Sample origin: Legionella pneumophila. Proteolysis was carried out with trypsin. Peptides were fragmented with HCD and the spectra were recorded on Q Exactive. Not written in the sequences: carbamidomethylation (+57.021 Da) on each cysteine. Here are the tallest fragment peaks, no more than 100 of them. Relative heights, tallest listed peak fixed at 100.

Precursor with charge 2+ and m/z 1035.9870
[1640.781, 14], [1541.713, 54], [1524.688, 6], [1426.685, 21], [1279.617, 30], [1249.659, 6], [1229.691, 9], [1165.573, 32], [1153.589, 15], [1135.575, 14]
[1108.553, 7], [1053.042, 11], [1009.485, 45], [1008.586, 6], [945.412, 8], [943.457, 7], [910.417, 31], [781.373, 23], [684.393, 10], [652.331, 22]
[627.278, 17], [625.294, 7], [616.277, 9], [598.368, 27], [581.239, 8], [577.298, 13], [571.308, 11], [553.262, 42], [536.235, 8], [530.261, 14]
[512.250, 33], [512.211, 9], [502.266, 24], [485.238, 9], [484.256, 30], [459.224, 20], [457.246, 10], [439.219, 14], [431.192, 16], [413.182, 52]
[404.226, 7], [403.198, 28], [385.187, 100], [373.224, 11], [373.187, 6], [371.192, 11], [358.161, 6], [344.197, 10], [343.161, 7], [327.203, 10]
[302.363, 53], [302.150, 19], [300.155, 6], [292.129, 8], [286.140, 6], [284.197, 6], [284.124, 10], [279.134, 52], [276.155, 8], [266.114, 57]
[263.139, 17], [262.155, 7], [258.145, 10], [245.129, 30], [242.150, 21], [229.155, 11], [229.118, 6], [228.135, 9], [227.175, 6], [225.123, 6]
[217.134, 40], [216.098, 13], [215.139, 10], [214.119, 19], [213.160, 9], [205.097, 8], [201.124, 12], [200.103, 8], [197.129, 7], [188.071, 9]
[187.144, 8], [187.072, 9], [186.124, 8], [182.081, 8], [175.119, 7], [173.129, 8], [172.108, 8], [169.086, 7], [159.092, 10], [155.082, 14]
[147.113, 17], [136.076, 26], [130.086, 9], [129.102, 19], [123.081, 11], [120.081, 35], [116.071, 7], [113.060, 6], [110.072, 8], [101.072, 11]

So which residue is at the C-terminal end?
That is lysine (K).

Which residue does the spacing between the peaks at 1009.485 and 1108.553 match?
The gap is 99.068, which matches valine (V), residue mass 99.068.

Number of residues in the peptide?
Its length is 18 residues.

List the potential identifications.
EGPFVDFNGVVEEVNYEK (0.99)

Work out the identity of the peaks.
y1 at 147.11 | y2 at 276.16 | y3 at 439.22 | y4 at 553.26 | y5 at 652.33 | y6 at 781.37 | y7 at 910.42 | y8 at 1009.49 | y9 at 1108.55 | y10 at 1165.57 | y11 at 1279.62 | y12 at 1426.69 | y13 at 1541.71 | y14 at 1640.78 | b2 at 187.07 | b3 at 284.12 | b4 at 431.19 | b5 at 530.26 | y1-H2O at 129.10 | y1-NH3 at 130.09 | y2-H2O at 258.15 | y4-NH3 at 536.24 | y13-NH3 at 1524.69 | b3-H2O at 266.11 | b4-H2O at 413.18 | b5-H2O at 512.25 | b6-H2O at 627.28 | b9-H2O at 945.41 | a4 at 403.20 | a5 at 502.27 | internal-GP at 155.08 | internal-VN-CO at 186.12 | internal-VE-CO at 201.12 | internal-VN at 214.12 | internal-PF-CO at 217.13 | internal-VE at 229.12 | internal-PF at 245.13 | internal-GPF at 302.15 | internal-EVN at 343.16 | internal-PFV at 344.20 | internal-VEE at 358.16 | internal-PFVD at 459.22 | immonium F at 120.08 | immonium Y at 136.08

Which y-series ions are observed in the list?
y1, y2, y3, y4, y5, y6, y7, y8, y9, y10, y11, y12, y13 and y14.